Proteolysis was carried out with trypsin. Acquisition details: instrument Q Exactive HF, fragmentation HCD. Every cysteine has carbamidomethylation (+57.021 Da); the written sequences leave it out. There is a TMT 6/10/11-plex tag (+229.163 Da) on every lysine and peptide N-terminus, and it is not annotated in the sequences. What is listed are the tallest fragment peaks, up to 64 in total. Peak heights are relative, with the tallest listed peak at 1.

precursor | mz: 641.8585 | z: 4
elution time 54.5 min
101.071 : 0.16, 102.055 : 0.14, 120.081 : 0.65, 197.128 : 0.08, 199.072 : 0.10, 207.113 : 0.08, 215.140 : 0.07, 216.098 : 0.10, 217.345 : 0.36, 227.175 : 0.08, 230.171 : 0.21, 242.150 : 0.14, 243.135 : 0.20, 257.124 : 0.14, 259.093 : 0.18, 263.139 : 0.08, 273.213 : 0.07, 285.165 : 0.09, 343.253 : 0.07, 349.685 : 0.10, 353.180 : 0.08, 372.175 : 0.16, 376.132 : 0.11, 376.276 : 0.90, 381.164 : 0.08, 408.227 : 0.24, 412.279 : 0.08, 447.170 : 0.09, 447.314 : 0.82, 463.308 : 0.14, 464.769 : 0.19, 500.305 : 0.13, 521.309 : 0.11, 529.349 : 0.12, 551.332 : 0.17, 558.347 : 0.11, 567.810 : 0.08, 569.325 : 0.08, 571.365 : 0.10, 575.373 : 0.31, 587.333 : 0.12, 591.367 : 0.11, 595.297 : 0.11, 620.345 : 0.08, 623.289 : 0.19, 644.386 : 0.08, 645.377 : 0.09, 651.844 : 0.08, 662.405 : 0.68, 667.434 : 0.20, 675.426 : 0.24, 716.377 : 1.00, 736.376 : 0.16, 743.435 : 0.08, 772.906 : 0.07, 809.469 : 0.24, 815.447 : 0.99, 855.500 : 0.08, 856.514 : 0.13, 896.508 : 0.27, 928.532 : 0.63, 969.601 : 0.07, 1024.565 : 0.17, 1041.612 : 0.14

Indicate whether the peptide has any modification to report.
No, nothing to report.

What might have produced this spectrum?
{"AQASEVLLEELQQSFSQAK": "99%"}

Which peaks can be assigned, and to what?
376.276: y1, 447.314: y2, 575.373: y3, 662.405: y4, 809.469: y5, 896.508: y6, 1024.565: y7, 500.305: b3, 587.333: b4, 716.377: b5, 815.447: b6, 928.532: b7, 1041.612: b8, 558.347: y3-NH3, 645.377: y4-NH3, 567.810: y8-H2O++, 569.325: b4-H2O, 273.213: a1, 215.140: int. LE-CO, 216.098: int. QS, 227.175: int. LL, 242.150: int. LQ, 243.135: int. LE, 257.124: int. QQ, 259.093: int. EE, 372.175: int. LEE, 101.071: imm. Q, 102.055: imm. E, 120.081: imm. F, 230.171: cleaved tag

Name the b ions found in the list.
b3, b4, b5, b6, b7 and b8.